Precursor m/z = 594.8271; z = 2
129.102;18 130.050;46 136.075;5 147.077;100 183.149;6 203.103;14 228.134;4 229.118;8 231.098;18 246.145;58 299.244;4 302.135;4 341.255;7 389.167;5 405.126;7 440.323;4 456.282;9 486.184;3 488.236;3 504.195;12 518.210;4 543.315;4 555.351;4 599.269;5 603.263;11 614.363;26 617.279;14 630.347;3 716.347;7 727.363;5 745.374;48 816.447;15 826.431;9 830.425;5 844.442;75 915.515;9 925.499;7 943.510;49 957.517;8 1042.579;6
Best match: KVIDSSDVVVQ (firm, 99%)
Calculated mass: 1187.6398 Da
Precursor mass error: -0.1 ppm
Matched intensity: 75%
Backbone bonds with an ion: 8 of 10
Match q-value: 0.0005
Protein: Nucleolar GTP-binding protein 2 (ngp-1, Q9XXN4)
Protein positions: 227-237
Neutral mass: 1187.640 Da
Peaks accounted for: 130.050: y1-17; 147.077: y1; 228.134: y2-18; 229.118: y2-17; 246.145: y2; 302.135: int(SDV); 341.255: b3; 389.167: int(SSDV); 405.126: int(DSSD); 456.282: b4; 543.315: b5; 630.347: b6; 716.347: y7-17; 727.363: b7-18; 745.374: b7; 816.447: a8; 826.431: b8-18; 844.442: b8; 915.515: a9; 925.499: b9-18; 943.510: b9; 1042.579: b10

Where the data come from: The sample comes from Caenorhabditis elegans. The sample: strain: syp-4::ha(ie29); gfp::cosa-1(meIs8); genotype: HA-tagged SYP-4, GFP-tagged COSA-1; material: meiotic nuclei from germline; time: young adult (48 hours after L1); medium: peptone-enriched nematode growth medium with E. coli OP50; treatment: bait: anti-HA antibody (SYP-4::HA); extract: anti-HA immunoprecipitation, in-gel digestion. Digestion: chymotrypsin.